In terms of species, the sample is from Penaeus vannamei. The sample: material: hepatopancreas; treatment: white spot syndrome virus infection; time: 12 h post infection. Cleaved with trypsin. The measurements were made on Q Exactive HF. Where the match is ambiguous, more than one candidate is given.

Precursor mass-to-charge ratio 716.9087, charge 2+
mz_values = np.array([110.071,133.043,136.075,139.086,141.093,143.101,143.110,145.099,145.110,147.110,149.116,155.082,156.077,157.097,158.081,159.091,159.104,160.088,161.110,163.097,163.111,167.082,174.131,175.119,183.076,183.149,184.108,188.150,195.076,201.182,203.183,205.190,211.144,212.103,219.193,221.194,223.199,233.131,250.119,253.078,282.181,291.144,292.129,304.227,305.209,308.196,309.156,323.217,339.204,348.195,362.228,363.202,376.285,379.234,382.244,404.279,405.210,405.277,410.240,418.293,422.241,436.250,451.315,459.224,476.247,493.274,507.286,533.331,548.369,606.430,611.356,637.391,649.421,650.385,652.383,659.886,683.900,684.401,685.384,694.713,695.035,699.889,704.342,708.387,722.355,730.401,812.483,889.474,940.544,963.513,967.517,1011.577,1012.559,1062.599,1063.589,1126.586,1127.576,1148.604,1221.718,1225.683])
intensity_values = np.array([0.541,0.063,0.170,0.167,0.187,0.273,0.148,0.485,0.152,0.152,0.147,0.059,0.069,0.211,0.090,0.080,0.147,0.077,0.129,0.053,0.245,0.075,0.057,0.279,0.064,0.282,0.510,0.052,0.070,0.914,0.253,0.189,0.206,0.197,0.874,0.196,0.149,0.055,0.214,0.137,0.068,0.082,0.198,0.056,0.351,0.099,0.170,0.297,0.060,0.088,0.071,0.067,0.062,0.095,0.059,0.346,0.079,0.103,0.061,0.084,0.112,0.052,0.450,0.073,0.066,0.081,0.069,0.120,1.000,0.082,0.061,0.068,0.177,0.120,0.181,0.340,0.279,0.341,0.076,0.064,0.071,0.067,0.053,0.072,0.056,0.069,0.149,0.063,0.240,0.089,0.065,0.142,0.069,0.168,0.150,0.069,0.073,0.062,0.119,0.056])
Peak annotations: y1 +K(itraq8) (451.315); y2 +P (548.369); y3 +T (649.421); y4 +Y (812.483); y6 +GA (940.544); y7 +A (1011.577); y9 +PL (1221.718); y9 2+ (611.356); y10 2+ +P (659.886); b2 +NP (212.103); b3 +P (309.156); b4 +L (422.241); b5 +A (493.274); b2-NH3 (195.076); b3-H2O (291.144); b3-NH3 (292.129); b4-NH3 (405.210); b5-NH3 (476.247); a2 (184.108); precursor-NH3 2+ (708.387); int(PLA) (282.181); int(PPL) (308.196); int(PLAG) (339.204); int(PPLA) (379.234); int(PLAGA) (410.240); immonium Y (136.075)
Candidate: NPPLAGAYTPK(itraq8)
Estimated probability: 0.99
Modifications: an iTRAQ 8-plex tag on K11
Calculated monoisotopic mass: 1431.8029 Da
Mass error: -0.0 ppm
Intensity explained: 29%
Cleavages seen: 9 of 10
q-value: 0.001
Protein: Staphylococcal nuclease domain-containing protein 1 (C7M84_008091, A0A423TAD8)
Position in protein: 1040-1050
Organism: Penaeus vannamei
Observed mass: 1431.803 Da